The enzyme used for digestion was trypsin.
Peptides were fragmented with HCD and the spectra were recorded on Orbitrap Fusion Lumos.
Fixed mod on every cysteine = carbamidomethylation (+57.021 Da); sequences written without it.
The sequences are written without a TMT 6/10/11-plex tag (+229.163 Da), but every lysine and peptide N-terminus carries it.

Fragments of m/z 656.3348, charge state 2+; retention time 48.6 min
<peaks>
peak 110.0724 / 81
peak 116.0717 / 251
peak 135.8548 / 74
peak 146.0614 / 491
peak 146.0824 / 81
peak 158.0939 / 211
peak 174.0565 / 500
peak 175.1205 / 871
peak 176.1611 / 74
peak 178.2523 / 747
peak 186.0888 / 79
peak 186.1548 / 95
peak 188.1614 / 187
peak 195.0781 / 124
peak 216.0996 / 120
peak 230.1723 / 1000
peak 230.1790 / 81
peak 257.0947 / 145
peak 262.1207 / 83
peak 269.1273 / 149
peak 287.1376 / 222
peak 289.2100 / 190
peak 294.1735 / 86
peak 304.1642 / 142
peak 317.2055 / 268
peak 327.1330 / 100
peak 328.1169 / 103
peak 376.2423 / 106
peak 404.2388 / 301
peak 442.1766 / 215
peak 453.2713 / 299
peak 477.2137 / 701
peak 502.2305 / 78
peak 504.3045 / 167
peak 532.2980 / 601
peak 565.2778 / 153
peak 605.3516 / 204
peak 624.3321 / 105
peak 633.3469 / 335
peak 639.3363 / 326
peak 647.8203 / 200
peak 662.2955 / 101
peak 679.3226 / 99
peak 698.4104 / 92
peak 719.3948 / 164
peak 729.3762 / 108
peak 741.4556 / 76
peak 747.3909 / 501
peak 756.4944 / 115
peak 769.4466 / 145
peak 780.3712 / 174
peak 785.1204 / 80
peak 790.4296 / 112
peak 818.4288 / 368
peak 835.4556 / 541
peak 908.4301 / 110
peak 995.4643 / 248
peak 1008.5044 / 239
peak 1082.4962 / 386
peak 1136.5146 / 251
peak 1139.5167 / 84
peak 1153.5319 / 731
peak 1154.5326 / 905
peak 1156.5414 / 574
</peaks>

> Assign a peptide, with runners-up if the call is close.
SSQTNAW[+3.9949]ER - 90%

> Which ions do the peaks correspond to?
y1-NH3	158.0939
y1	175.1205
whole tag	230.1723
y2-NH3	287.1376
a1	289.2100
y2	304.1642
b1	317.2055
a2	376.2423
b2	404.2388
y3-NH3	477.2137
a3	504.3045
b3	532.2980
y4	565.2778
a4	605.3516
b4	633.3469
precursor-NH3^2	647.8203
y5-NH3	662.2955
y5	679.3226
a5	719.3948
b5-H2O	729.3762
b5	747.3909
y6	780.3712
a6	790.4296
b6	818.4288
y7	908.4301
y8	995.4643
b7	1008.5044

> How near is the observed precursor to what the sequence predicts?
m/z (calc) = 656.3282; error = +10.1 ppm.